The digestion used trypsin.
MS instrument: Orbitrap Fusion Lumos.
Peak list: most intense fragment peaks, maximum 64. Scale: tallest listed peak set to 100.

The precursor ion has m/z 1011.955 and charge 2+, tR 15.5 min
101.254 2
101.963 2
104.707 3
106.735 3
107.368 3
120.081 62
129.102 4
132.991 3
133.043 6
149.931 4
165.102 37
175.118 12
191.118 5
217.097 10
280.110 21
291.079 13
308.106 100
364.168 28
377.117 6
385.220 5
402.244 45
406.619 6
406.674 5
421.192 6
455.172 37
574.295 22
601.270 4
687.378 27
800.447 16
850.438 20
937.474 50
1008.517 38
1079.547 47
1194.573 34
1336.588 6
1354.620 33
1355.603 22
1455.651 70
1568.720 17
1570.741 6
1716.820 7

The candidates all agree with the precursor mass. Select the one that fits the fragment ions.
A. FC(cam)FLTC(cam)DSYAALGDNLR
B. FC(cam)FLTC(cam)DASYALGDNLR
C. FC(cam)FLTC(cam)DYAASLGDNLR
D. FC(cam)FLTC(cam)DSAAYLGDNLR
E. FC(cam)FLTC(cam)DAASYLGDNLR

FC(cam)FLTC(cam)DAASYLGDNLR, option E. b and y ion matches: 11 for A, 12 for B, 11 for C, 12 for D and 14 for E.

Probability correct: 0.99
Annotated peaks: 308.106 [b2+], 1455.651 [y13+], 120.081 [imm F], 937.474 [y8+], 1079.547 [y10+], 402.244 [y3+], 1008.517 [y9+], 455.172 [b3+], 1194.573 [y11+], 1354.620 [y12+], 687.378 [y6+], 574.295 [y5+], 280.110 [a2+], 850.438 [y7+], 1568.720 [y14+], 175.118 [y1+], 1336.588 [y12-H2O+], 133.043 [imm C(cam)], 421.192 [internal C(cam)FL], 385.220 [y3-NH3+]